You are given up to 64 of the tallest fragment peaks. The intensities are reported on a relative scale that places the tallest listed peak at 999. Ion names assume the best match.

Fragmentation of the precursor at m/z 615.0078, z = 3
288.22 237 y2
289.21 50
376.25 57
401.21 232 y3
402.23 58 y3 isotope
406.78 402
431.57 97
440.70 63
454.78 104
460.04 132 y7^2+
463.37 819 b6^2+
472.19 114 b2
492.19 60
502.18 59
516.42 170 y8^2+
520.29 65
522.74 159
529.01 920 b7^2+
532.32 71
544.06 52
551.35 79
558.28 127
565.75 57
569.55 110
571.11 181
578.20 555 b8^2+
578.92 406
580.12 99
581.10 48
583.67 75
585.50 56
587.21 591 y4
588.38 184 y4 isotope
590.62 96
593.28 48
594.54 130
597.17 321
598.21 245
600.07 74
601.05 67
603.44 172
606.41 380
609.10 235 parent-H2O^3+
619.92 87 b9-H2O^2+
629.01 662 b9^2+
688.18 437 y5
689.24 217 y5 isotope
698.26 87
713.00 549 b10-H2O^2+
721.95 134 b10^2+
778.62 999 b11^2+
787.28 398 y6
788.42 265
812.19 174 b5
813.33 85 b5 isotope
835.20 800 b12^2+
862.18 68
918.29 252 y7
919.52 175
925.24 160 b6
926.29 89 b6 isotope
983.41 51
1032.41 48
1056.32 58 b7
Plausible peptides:
1. [TMT6plex]-QNPNELMVTWILR - very strong
Elemental formula: C80[13C]4H136N21[15N]O22S | Theoretical neutral mass: 1842.0025 Da | Precursor error: -0.5 ppm | Intensity explained: 67% | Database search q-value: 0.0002 | Taxon: Mus musculus | Residues the ladder does not order: Q1-N2, P3-E5

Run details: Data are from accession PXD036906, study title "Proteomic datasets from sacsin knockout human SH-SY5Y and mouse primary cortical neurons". Species sampled: Mus musculus. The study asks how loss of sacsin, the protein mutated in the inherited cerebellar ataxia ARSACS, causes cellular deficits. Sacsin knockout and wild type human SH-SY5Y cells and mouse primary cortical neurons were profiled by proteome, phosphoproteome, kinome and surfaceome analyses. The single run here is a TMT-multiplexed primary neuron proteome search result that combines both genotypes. The protease used was trypsin. Fragmentation was carried out by CID. Fragment masses are of low resolution, good to about 0.5 m/z.